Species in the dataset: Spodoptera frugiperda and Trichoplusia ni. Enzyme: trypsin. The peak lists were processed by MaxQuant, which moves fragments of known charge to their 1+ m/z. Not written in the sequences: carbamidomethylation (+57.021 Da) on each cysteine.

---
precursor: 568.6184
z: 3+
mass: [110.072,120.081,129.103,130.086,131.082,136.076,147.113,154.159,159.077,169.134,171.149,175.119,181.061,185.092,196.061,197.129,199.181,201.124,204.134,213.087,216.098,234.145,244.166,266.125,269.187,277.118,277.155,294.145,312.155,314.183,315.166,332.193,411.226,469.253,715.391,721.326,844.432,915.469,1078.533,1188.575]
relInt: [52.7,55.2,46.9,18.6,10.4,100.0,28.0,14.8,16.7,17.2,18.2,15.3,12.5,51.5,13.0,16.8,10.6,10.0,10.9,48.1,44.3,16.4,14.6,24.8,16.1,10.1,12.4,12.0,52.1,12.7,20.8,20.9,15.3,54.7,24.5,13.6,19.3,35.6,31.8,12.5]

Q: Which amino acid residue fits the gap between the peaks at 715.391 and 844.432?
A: Delta = 129.041; match: glutamate (E) (residue mass 129.043).

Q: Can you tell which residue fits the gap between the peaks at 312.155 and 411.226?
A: It works out to 99.071, which fits valine (V) (residue mass 99.068).

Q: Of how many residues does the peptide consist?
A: The peptide is 15 residues long.

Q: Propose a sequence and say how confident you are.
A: DPVVSQYAEFVHQGK (confidence 99%)

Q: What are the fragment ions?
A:
- imm H, 110.072
- imm F, 120.081
- y1-H2O, 129.103
- y1-NH3, 130.086
- imm Y, 136.076
- y1, 147.113
- int PV-CO, 169.134
- a2, 185.092
- int PV, 197.129
- y2, 204.134
- b2, 213.087
- int SQ, 216.098
- int HQ, 266.125
- int EF, 277.118
- b3-H2O, 294.145
- b3, 312.155
- y3-H2O, 314.183
- y3-NH3, 315.166
- y3, 332.193
- b4, 411.226
- y4, 469.253
- y6, 715.391
- y7, 844.432
- y8, 915.469
- y9, 1078.533
- y10-H2O, 1188.575